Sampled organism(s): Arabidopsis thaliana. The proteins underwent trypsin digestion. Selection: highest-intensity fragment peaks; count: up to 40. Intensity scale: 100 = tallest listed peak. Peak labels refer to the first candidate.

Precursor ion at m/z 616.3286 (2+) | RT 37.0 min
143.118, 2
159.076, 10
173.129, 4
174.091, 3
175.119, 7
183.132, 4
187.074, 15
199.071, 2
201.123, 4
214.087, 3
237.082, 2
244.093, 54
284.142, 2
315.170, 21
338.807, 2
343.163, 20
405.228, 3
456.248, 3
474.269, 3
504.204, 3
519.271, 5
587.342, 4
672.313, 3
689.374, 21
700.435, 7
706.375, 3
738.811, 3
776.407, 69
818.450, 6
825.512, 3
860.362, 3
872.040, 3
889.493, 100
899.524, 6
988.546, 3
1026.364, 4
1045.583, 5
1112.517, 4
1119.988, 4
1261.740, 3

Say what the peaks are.
y1+	175.119
y3+	405.228
y4+	519.271
y6+	689.374
y7+	776.407
y8+	889.493
y10+	1045.583
b2+	187.074
b3+	244.093
b4+	343.163
b5+	456.248
a2+	159.076
int. IS-CO	173.129
int. IS	201.123

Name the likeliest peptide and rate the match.
DAGVISGLNVMR (confidence 99%)

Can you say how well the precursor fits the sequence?
Taking 616.3268 as the calculated m/z, the error equals +2.9 ppm.

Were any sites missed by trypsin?
No missed sites.

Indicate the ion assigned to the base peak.
Assignment for m/z 889.493: y8+, i.e. the last 8 residues (ISGLNVMR), charge 1+.